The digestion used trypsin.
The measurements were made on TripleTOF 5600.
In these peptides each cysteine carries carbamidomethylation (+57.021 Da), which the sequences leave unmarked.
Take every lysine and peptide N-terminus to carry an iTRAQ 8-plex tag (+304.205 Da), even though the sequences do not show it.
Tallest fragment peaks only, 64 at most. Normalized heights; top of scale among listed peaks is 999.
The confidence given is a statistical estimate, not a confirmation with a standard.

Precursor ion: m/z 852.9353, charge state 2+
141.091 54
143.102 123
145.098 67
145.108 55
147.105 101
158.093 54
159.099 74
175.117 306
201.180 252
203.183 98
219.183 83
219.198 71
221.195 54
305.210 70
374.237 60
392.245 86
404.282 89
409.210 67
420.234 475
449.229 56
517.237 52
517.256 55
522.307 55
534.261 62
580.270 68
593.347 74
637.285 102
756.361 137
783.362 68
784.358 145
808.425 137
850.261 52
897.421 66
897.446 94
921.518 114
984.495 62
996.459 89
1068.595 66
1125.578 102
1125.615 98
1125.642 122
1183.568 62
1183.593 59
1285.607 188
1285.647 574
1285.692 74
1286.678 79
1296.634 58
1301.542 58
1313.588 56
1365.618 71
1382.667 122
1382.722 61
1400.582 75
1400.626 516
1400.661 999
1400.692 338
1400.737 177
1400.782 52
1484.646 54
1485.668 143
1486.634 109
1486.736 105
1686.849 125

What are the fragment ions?
y1 +R (175.117); y4 +LSF (522.307); y5 +A (593.347); y7 +SQ (808.425); y8 +L (921.518); y9 +F (1068.595); y10 +G (1125.615); y11 +C (1285.647); b1 +D (420.234); b2 +C (580.270); b3 +G (637.285); b4 +F (784.358); b5 +L (897.446); b6 +S (984.495); b8 +QA (1183.568); b9 +L (1296.634); y1-NH3 (158.093); a1 (392.245); a4 (756.361)

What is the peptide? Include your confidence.
DCGFLSQALSFR
How sure: 99%

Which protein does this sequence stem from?
Discs large MAGUK scaffold protein 4 (A0ABI7XN48), residues 514 to 525 (other genes whose proteins hold it: 6).

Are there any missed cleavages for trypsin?
Count: 0.

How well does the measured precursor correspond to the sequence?
Calc. m/z 852.9377, error -2.8 ppm.

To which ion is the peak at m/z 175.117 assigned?
You are looking at y1 at m/z 175.117, which corresponds to the last residue (R), charge 1+.